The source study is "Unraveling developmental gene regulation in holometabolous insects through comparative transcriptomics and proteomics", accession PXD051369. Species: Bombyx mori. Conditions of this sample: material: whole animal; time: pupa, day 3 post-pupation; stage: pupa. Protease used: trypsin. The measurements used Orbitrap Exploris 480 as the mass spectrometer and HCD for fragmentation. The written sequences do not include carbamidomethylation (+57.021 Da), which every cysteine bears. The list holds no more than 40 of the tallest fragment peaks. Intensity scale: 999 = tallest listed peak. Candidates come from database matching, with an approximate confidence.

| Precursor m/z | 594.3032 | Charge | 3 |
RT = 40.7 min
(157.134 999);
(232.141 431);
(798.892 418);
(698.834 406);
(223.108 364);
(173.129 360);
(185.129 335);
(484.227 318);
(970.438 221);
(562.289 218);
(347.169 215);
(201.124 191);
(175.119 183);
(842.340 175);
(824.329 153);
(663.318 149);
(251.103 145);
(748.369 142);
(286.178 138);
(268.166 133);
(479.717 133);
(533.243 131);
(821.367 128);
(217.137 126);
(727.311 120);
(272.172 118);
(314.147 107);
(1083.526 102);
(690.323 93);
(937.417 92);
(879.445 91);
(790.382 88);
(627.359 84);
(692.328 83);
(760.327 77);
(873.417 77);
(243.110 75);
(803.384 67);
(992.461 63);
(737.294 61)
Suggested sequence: AITVANQIKDQDHN[Deamidated]GR (near certain)
Precursor mass error: +0.8 ppm
Backbone bonds with an ion: 12 of 15
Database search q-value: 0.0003
Protein match: Gelsolin-like domain-containing protein (A0A8R1WEF7)
Protein positions: 189-204
Protein's organism: Bombyx mori
Measured neutral mass: 1779.888 Da
Order taken from the database: A1-I2, N6-Q7, Q11-D12
Matched peaks:
ion	m/z
a2	157.13
y2	232.14
y14++	798.89
y12++	698.83
TV-CO internal	173.13
b2	185.13
y4	484.23
y8	970.44
y3	347.17
TV internal	201.12
y1	175.12
y7	842.34
y7-H2O	824.33
y11++	663.32
y13++	748.37
b3	286.18
b3-H2O	268.17
y6	727.31
ANQ internal	314.15
y9	1083.53
y12-NH3++	690.32
y14-NH3++	790.38
NQ internal	243.11